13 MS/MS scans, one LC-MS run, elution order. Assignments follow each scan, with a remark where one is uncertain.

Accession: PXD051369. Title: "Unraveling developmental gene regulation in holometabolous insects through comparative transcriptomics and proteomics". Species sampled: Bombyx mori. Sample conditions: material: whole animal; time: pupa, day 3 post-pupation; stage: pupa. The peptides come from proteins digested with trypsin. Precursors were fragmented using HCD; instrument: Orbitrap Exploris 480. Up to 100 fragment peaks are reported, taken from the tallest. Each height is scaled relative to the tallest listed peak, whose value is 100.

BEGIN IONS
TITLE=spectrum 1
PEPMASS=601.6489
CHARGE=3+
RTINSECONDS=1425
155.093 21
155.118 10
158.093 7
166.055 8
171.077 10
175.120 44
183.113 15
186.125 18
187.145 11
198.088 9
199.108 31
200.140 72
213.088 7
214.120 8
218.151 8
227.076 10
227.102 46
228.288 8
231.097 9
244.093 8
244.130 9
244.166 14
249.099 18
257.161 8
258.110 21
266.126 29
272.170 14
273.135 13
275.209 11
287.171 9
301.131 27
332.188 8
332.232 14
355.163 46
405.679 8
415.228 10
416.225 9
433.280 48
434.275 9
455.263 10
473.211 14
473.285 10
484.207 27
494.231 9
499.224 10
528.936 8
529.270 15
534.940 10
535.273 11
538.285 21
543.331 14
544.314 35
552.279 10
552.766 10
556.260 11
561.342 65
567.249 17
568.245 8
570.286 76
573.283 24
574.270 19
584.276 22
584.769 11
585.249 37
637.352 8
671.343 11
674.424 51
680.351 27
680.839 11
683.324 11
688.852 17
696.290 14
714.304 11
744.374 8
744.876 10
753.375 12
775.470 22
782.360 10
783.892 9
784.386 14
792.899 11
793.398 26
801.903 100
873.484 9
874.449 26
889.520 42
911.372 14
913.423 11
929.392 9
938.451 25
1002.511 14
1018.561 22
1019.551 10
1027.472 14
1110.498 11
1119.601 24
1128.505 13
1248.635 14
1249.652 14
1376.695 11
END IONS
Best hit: AKPEQETENTIQTGKK picked at isotope +1
Chance of being right: 99%
Peak identities:
183.113,b2-17
186.125,int GK
199.108,int PE-28
200.140,b2
213.088,int ET-18
227.102,int PE
231.097,int ET
244.093,int EN
258.110,int EQ
272.170,y5-18^2+
275.209,y2
287.171,int TGK
332.232,y3
355.163,int PEQ
415.228,int QTGK
433.280,y4
484.207,int PEQE
534.940,y14^3+
535.273,y14^3+ isotope
543.331,y5-18
544.314,y5-17
556.260,b10-17^2+
561.342,y5
585.249,int PEQET
674.424,y6
680.351,y12-17^2+
683.324,b6
688.852,y12^2+
744.374,y13-18^2+
744.876,y13-17^2+
753.375,y13^2+
775.470,y7
784.386,b7
792.899,y14-18^2+
793.398,y14-17^2+
801.903,y14^2+
889.520,y8
913.423,b8
1018.561,y9
1027.472,b9
1110.498,b10-18
1119.601,y10
1128.505,b10
1248.635,y11
1376.695,y12

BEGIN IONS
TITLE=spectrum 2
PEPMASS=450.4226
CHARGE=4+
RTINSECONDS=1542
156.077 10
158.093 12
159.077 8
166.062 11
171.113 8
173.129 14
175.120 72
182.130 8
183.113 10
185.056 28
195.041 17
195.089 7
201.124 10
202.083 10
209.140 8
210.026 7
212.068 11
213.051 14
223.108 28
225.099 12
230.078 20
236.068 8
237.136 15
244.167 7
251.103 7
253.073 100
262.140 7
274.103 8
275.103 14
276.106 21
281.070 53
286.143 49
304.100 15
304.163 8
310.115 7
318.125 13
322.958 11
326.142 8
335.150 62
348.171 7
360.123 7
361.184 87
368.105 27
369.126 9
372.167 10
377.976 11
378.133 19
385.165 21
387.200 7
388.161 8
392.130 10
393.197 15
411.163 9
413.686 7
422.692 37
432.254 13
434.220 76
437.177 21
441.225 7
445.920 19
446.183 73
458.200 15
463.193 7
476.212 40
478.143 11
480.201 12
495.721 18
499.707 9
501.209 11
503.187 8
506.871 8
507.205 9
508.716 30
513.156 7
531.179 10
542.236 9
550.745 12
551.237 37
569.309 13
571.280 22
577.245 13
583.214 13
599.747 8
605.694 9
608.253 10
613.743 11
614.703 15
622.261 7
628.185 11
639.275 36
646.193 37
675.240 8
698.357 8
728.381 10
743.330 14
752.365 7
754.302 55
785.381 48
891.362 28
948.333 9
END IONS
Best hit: C(pyrocam)HSYDHGDTGDHVC(cam)R
Chance of being right: 75%
Lower-ranked matches: anything else (prob. 25%)
Peak identities:
158.093,y1-17
159.077,int TG
175.120,y1
195.089,int HG
209.140,int HV-28
223.108,int SY-28
225.099,int HS
237.136,int HV
251.103,int SY
253.073,a2
274.103,int GDT
281.070,b2
286.143,y4^2+
310.115,int DHG
318.125,y2-17
335.150,y2
368.105,b3
372.167,y6^2+
385.165,y10^3+
388.161,int HSY
392.130,b6^2+
411.163,int HGDT
413.686,y7-18^2+
422.692,y7^2+
434.220,y3
445.920,parent-18^4+
480.201,y8^2+
499.707,y9-18^2+
503.187,int HSYD
506.871,y13^3+
507.205,y13^3+ isotope
508.716,y9^2+
513.156,b4-18
571.280,y4
577.245,y10^2+
605.694,b11-18^2+
614.703,b11^2+
628.185,b5-18
646.193,b5
743.330,y6

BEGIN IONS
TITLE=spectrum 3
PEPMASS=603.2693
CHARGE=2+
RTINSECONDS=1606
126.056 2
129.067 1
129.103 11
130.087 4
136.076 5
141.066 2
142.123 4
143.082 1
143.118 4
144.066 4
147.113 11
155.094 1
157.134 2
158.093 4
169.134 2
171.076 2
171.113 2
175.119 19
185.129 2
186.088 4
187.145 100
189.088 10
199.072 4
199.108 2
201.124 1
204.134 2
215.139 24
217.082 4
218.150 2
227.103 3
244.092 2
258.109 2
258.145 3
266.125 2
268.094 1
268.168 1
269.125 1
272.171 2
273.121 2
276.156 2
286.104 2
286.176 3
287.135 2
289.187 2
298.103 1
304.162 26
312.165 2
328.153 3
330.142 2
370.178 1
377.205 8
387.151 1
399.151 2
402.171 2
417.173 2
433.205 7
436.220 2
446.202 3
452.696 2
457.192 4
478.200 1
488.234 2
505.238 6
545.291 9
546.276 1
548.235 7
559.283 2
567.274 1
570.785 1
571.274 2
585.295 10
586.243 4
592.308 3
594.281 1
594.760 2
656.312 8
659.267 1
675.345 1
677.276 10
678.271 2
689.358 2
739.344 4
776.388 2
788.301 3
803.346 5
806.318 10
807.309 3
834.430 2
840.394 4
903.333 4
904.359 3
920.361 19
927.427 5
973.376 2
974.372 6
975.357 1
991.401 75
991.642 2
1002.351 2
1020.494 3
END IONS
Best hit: TIANEEN(deam)EER
Chance of being right: 99%
Peak identities:
157.134,int IA-28
158.093,y1-17
175.119,y1
185.129,int IA
186.088,int AN
187.145,a2
215.139,b2
244.092,int NE
268.168,b3-18
286.176,b3
287.135,y2-17
304.162,y2
433.205,y3
548.235,y4
594.760,parent-17^2+
659.267,y5-18
677.276,y5
788.301,y6-18
806.318,y6
903.333,y7-17
920.361,y7
974.372,y8-17
991.401,y8

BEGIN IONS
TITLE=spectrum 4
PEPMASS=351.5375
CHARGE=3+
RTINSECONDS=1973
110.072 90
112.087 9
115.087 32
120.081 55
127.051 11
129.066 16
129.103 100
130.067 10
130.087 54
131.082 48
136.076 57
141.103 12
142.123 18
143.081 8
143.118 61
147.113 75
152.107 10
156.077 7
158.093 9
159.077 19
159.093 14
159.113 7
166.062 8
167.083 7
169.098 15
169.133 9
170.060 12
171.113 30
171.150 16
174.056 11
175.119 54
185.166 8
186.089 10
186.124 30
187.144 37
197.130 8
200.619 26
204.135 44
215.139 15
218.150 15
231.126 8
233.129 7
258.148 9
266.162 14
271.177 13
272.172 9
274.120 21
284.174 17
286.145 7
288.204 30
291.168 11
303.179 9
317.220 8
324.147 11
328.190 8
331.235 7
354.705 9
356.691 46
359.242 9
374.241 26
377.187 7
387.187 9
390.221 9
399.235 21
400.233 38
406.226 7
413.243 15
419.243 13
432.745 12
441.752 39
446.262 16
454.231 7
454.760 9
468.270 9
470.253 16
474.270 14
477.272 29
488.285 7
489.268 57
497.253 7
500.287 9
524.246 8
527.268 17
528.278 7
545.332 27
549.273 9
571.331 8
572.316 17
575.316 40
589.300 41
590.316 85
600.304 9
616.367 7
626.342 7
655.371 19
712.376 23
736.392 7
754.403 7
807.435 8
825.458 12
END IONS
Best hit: VAGGLK(cam)WHK
Chance of being right: 75%
Lower-ranked matches: anything else (prob. 25%)
Peak identities:
110.072,immonium H
129.103,y1-18
130.087,y1-17
143.118,a2
147.113,y1
159.093,immonium W
171.113,b2
186.089,int AGG
266.162,y2-18
284.174,y2
328.190,y4^2+
413.243,y6^2+
441.752,y7^2+
470.253,y3
477.272,y8^2+
655.371,y4

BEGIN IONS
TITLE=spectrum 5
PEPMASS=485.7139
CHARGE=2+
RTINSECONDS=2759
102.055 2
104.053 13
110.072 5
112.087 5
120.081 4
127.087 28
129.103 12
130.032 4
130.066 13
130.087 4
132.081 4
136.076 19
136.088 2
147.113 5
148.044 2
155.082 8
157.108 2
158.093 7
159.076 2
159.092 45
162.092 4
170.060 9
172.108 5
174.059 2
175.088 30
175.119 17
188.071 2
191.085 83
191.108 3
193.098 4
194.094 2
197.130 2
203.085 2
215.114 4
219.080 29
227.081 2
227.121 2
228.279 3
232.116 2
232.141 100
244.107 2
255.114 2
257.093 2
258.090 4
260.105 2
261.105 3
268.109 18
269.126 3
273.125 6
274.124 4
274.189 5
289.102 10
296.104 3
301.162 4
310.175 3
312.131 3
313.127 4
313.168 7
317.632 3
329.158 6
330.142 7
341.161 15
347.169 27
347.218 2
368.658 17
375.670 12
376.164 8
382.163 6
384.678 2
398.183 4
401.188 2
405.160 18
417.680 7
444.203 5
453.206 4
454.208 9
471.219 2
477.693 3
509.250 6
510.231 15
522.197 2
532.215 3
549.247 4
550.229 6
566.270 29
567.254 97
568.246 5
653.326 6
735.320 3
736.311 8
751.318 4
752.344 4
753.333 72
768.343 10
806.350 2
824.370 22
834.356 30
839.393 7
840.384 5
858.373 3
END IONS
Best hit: MSWGYNGR
Chance of being right: 50%
Lower-ranked matches: M(ox)AWGYNGR (prob. 20%); MAW(ox)GYNGR (prob. 10%); anything else (prob. 20%)
Peak identities, taking the likeliest candidate:
104.053,immonium M
112.087,immonium R-17
136.076,immonium Y
157.108,y1-18
158.093,y1-17
159.092,immonium W
175.119,y1
191.085,a2
215.114,y2-17
219.080,b2
232.141,y2
329.158,y3-17
405.160,b3
509.250,y4
549.247,y5-17
566.270,y5
735.320,y6-17
752.344,y6
839.393,y7

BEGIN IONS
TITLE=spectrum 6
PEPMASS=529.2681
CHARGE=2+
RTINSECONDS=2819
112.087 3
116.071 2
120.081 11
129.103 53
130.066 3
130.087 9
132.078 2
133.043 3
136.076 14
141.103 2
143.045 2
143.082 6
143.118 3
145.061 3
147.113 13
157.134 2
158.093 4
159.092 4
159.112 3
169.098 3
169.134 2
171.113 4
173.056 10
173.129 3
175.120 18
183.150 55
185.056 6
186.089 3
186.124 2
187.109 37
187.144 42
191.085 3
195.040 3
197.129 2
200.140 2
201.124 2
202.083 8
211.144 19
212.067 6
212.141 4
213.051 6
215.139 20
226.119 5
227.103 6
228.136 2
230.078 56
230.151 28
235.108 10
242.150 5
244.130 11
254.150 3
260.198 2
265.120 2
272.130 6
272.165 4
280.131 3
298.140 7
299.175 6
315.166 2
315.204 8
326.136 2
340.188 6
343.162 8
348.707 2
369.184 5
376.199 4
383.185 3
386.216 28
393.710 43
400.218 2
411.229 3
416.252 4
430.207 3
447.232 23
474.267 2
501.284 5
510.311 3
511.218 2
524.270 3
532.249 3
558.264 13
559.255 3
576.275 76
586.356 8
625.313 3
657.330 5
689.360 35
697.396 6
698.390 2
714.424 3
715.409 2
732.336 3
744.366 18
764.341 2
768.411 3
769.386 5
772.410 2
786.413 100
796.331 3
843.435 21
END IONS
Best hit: N(deam)GVPIEASNR
Chance of being right: 98%
Peak identities:
112.087,immonium R-17
145.061,a2
158.093,y1-17
173.056,b2
175.120,y1
244.130,a3
254.150,int GVP
280.131,y5-17^2+
340.188,int PIE
376.199,y3
393.710,y7^2+
430.207,y4-17
447.232,y4
558.264,y5-18
576.275,y5
689.360,y6
786.413,y7

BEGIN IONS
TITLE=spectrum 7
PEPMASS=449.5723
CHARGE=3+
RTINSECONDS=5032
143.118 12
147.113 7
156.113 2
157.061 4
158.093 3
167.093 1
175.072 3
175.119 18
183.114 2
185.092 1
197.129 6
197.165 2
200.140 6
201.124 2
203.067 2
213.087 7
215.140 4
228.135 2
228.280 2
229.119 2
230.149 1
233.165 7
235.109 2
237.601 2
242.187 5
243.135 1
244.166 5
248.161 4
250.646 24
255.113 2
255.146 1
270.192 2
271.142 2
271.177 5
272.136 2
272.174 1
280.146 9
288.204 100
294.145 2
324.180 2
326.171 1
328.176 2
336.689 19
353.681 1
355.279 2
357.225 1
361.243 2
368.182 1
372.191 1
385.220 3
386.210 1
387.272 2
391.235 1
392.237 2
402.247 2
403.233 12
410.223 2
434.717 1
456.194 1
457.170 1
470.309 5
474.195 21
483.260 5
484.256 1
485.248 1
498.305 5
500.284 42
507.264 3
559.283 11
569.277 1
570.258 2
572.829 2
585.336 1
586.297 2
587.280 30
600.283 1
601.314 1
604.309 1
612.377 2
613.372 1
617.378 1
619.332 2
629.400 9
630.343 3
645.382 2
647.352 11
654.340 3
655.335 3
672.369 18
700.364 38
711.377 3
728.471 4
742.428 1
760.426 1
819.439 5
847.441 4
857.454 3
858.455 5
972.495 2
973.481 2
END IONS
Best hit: SDDRLIFPDIR
Chance of being right: 99%
Peak identities:
158.093,y1-17
175.072,a2
175.119,y1
185.092,int PD-28
201.124,int DI-28
203.067,b2
213.087,int PD
229.119,int DI
237.601,b4^2+
250.646,y4^2+
270.192,y2-18
271.177,y2-17
272.136,int DR
288.204,y2
294.145,b5^2+
324.180,y5^2+
326.171,int PDI
385.220,y3-18
403.233,y3
457.170,b4-17
474.195,b4
483.260,y4-17
498.305,int DRLI
500.284,y4
559.283,a5
570.258,b5-17
572.829,y9^2+
587.280,b5
630.343,y10^2+
647.352,y5
672.369,a6
700.364,b6
742.428,y6-18
819.439,a7
847.441,b7

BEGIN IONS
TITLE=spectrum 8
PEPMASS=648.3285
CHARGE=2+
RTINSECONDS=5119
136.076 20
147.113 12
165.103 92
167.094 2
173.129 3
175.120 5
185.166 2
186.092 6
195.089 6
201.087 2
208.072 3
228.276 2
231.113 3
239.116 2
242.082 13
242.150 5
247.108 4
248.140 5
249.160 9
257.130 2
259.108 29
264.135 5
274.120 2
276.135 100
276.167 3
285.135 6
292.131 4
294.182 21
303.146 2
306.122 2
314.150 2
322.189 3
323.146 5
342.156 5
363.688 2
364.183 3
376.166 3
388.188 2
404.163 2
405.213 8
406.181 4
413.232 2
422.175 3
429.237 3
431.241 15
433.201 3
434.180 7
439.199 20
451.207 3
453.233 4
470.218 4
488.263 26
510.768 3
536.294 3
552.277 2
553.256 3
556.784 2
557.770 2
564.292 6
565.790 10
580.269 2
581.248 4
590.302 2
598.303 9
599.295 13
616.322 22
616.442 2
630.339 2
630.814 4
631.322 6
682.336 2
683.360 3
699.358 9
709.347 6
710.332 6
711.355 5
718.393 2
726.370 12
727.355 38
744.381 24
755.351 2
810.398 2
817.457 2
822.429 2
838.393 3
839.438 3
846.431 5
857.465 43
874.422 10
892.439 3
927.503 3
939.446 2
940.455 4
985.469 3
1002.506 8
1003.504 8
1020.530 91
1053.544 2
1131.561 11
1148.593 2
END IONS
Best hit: FQYLQQGHFK
Chance of being right: 99%
Peak identities:
136.076,immonium Y
147.113,y1
167.094,int GH-28
195.089,int GH
242.150,int LQ
248.140,a2
259.108,b2-17
264.135,int QY-28
276.135,b2
285.135,int HF
292.131,int QY
294.182,y2
323.146,int QGH
342.156,int GHF
364.183,y6-17^2+
405.213,int QYL
413.232,y3-18
422.175,b3-17
429.237,y7^2+
431.241,y3
439.199,b3
451.207,int QQGH
470.218,int QGHF
488.263,y4
510.768,y8^2+
599.295,y5-17
616.322,y5
727.355,y6-17
744.381,y6
857.465,y7
1003.504,y8-17
1020.530,y8
1131.561,y9-17
1148.593,y9

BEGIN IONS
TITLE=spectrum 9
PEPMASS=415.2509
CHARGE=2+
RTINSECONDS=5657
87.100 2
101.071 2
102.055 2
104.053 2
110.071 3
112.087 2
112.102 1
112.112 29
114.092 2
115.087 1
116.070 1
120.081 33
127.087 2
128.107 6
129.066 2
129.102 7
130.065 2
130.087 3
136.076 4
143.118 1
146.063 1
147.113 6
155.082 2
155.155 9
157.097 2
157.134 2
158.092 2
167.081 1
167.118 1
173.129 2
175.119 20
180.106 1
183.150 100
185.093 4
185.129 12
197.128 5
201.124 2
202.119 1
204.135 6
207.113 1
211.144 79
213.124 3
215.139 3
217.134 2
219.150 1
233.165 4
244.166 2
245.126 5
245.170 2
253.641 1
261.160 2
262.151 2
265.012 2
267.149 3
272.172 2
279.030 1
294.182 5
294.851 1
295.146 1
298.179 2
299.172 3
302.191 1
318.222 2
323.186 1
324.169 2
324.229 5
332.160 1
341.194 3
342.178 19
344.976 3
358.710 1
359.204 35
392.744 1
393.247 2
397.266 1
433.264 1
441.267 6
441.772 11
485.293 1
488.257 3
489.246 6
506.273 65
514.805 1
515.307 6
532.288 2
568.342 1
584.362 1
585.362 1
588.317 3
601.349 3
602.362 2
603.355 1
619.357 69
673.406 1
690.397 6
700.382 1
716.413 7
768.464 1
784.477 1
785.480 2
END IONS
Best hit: (+26)-LAIFPSR
Chance of being right: 85%
Lower-ranked matches: anything else (prob. 15%)
Peak identities:
112.087,immonium R-17
112.112,a1
120.081,immonium F
157.097,int PS-28
157.134,int AI-28
158.092,y1-17
167.081,int PS-18
175.119,y1
183.150,a2
185.093,int PS
185.129,int AI
211.144,b2
233.165,int IF-28
245.126,y2-17
253.641,y4^2+
261.160,int IF
262.151,y2
324.229,b3
332.160,int FPS
341.194,y3-18
342.178,y3-17
359.204,y3
488.257,y4-18
489.246,y4-17
506.273,y4
601.349,y5-18
619.357,y5
690.397,y6

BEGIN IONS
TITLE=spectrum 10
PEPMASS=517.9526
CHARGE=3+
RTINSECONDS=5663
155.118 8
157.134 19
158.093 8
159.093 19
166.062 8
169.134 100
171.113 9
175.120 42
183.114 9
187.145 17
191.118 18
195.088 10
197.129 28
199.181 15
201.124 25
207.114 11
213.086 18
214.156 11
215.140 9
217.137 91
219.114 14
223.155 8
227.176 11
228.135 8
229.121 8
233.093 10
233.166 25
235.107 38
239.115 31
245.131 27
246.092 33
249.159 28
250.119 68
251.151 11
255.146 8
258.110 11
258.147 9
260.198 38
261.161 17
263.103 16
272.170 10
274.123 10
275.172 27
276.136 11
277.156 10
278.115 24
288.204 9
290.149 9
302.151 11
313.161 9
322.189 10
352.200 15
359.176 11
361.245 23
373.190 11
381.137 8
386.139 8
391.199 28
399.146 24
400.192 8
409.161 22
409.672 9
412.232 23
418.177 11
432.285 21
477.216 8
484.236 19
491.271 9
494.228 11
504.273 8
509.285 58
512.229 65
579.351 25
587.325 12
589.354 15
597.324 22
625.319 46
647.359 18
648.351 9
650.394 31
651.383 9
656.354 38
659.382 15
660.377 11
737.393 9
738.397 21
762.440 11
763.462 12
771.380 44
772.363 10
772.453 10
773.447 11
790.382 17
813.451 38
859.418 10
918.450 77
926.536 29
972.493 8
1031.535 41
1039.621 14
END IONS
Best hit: LC(cam)THIIYAFATLK picked at isotope +1
Chance of being right: 99%
Peak identities:
260.198,y2
274.123,b2
313.161,b5^2+
361.245,y3
432.285,y4
484.236,a4
512.229,b4
579.351,y5
625.319,b5
650.394,y6
738.397,b6
813.451,y7
926.536,y8
972.493,b8
1039.621,y9

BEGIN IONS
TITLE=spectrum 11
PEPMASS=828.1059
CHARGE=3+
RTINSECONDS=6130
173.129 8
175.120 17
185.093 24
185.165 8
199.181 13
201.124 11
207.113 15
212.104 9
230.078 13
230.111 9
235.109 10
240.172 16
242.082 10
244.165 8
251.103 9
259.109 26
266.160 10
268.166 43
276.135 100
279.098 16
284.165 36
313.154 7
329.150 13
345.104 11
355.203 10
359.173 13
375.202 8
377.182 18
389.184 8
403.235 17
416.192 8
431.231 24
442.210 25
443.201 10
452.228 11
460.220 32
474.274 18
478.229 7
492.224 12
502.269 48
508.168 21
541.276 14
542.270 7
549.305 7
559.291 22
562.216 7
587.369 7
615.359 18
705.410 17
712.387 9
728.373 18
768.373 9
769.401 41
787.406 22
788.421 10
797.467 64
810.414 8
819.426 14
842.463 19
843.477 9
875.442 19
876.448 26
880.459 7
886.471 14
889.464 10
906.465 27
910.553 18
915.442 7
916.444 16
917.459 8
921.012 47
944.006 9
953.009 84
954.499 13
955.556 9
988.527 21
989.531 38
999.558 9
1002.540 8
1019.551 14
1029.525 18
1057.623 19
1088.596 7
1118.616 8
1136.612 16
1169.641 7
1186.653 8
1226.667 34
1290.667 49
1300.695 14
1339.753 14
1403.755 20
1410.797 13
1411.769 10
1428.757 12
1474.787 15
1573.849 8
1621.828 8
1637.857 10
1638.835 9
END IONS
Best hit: FQTTVPGIYAIGDVIHGPM(ox)LAHK picked at isotope +1
Chance of being right: 95%
Peak identities:
259.109,b2-17
266.160,y2-18
268.166,int PGI
276.135,b2
355.203,y3
359.173,b3-18
377.182,b3
431.231,int PGIY
460.220,b4-18
478.229,b4
502.269,int PGIYA
559.291,b5-18
705.410,y7-64
712.387,y6
769.401,y7
810.414,y15-18^2+
819.426,y15^2+
842.463,y8-64
876.448,b17-18^2+
906.465,y8
921.012,y18-64^2+
944.006,y18-18^2+
953.009,y18^2+
1002.540,y19^2+
1019.551,y9
1118.616,y10
1169.641,y11-64
1226.667,y12-64
1290.667,y12
1339.753,y13-64
1403.755,y13
1410.797,y14-64
1474.787,y14
1573.849,y15-64
1637.857,y15

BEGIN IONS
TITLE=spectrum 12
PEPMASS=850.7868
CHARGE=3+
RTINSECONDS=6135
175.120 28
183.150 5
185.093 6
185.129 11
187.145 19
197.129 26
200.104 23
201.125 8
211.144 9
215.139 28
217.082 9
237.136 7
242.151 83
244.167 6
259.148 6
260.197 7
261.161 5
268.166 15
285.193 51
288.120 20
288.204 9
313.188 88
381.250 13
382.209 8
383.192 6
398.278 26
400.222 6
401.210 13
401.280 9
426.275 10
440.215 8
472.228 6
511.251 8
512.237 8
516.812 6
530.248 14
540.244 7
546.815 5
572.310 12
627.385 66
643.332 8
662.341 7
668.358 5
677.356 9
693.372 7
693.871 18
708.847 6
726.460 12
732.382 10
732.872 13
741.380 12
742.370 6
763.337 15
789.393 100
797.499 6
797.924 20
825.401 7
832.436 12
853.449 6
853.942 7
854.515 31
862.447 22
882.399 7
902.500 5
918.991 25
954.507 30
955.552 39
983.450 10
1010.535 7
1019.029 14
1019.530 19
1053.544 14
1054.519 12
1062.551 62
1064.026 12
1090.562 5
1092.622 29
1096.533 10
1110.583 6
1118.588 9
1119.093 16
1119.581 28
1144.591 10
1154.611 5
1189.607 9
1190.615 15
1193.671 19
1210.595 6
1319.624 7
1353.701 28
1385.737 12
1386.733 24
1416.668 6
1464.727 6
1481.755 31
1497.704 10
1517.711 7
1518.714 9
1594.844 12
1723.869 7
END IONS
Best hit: LGAAISEALEIQC(cam)THTGAVPEILR picked at isotope +1
Chance of being right: 99%
Peak identities:
175.120,y1
185.129,int AI
197.129,int VP
200.104,int GAA
201.125,int IS
217.082,int SE
242.151,b3
268.166,int AVP
285.193,a4
288.120,int SEA
288.204,y2
313.188,b4
398.278,a5
426.275,b5
546.815,y10^2+
627.385,y5
677.356,y12^2+
726.460,y6
732.382,y13-18^2+
732.872,y13-17^2+
741.380,y13^2+
789.393,b15-17^2+
797.499,y7
797.924,y14^2+
853.449,y15-18^2+
853.942,y15-17^2+
854.515,y8
862.447,y15^2+
918.991,y16^2+
954.507,y17^2+
955.552,y9
1019.029,y18^2+
1019.530,y18^2+ isotope
1053.544,y19-18^2+
1062.551,y19^2+
1092.622,y10
1110.583,y20-17^2+
1119.093,y20^2+
1154.611,y21^2+
1193.671,y11
1353.701,y12
1464.727,y13-17
1481.755,y13
1594.844,y14
1723.869,y15

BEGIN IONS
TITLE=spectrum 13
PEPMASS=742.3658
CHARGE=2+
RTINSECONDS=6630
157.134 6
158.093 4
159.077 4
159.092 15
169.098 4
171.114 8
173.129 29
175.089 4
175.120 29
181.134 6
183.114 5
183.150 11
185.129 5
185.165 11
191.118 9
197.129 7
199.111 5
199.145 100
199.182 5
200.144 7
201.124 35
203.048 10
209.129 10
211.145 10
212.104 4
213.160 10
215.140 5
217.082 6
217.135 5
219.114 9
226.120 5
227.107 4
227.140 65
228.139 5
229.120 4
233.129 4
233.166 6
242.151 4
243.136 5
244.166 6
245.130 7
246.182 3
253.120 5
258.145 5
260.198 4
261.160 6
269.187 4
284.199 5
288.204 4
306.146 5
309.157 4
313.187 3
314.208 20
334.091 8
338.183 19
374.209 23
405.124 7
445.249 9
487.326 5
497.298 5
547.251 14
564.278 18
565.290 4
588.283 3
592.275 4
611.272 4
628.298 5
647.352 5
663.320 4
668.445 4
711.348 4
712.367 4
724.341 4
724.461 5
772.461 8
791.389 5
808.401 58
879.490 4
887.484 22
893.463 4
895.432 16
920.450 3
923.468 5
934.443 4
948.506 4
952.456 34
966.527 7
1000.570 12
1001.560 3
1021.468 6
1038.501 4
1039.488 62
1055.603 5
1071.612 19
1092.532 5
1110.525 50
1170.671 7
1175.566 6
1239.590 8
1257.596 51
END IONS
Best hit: (ac)-AIFASGSPFPEYR
Chance of being right: 80%
Lower-ranked matches: anything else (prob. 20%)
Peak identities:
158.093,y1-17
159.077,int AS
175.120,y1
191.118,int FA-28
199.145,a2
209.129,b2-18
217.135,int PF-28
219.114,int FA
227.140,b2
233.166,int IF-28
245.130,int PF
261.160,int IF
306.146,int FAS
338.183,y2
374.209,b3
445.249,b4
547.251,y4-17
564.278,y4
711.348,y5
808.401,y6
895.432,y7
920.450,b9
934.443,y8-18
952.456,y8
1021.468,y9-18
1039.488,y9
1110.525,y10
1239.590,y11-18
1257.596,y11